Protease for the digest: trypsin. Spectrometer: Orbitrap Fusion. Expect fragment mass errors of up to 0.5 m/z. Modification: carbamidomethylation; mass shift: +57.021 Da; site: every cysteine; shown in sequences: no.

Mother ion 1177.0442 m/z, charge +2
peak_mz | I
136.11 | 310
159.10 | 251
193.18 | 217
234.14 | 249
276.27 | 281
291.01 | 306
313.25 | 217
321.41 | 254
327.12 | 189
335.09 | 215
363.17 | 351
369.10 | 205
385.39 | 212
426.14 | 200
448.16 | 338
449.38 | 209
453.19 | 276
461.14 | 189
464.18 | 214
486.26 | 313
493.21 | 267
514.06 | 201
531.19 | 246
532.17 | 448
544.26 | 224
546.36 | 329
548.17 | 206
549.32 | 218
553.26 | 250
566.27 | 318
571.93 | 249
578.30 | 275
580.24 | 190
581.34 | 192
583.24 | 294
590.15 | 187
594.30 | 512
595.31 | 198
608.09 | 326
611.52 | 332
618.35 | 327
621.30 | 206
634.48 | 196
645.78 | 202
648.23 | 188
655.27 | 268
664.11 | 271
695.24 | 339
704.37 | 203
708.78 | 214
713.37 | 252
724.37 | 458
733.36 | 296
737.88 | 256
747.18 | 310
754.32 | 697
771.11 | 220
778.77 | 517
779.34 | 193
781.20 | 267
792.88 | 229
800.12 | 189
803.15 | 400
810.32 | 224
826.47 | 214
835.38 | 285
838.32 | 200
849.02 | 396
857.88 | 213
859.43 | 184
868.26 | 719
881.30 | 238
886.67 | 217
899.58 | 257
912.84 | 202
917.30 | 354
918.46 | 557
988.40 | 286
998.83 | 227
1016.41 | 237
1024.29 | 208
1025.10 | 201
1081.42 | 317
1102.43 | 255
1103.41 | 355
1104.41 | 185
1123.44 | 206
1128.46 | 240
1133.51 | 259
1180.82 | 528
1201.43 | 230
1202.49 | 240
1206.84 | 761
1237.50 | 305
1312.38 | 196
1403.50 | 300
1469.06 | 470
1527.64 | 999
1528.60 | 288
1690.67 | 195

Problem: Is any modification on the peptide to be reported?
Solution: No.

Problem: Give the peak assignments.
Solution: 1527.64 = y13, 754.32 = y6, 594.30 = y5, 917.30 = y7, 136.11 = Y immonium, 1528.60 = y13 isotope, 988.40 = y8, 578.30 = a5, 493.21 = b4, 1102.43 = y9, 159.10 = W immonium, 234.14 = y2, 1201.43 = y10, 826.47 = b7, 1024.29 = b9, 595.31 = y5 isotope, 1690.67 = y14

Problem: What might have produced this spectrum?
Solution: LSYELGYPTQVNAYCSWSSK
Estimated confidence: almost certain

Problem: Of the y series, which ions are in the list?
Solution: y2, y5, y6, y7, y8, y9, y10, y13 and y14.

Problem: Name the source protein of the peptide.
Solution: Cupin 4 (Tery_3032, Q10ZZ1), residues 105 to 124.